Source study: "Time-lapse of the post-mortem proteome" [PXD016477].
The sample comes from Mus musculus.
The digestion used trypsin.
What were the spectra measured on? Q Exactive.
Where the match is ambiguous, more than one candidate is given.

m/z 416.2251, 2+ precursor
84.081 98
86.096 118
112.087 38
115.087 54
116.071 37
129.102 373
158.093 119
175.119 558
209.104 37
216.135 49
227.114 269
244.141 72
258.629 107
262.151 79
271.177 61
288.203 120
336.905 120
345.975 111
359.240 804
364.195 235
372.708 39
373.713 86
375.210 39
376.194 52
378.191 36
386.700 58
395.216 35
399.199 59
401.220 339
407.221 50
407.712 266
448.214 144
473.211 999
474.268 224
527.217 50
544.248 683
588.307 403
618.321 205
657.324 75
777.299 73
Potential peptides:
#1 SRNDAIR 0.50
#2 SRNDALR 0.50
Observed mass: 830.436 Da
Marked peaks for the first candidate: y1 at 175.119, y2 at 288.203, y3 at 359.240, y4 at 474.268, y5 at 588.307, y6++ at 372.708, b2 at 244.141, b4 at 473.211, b5 at 544.248, b6 at 657.324, y1-NH3 at 158.093, y2-NH3 at 271.177, y6-NH3++ at 364.195, b2-NH3 at 227.114, b5-NH3 at 527.217, p-H2O++ at 407.221, p-NH3++ at 407.712, immonium L/I at 86.096, immonium R-NH3 at 112.087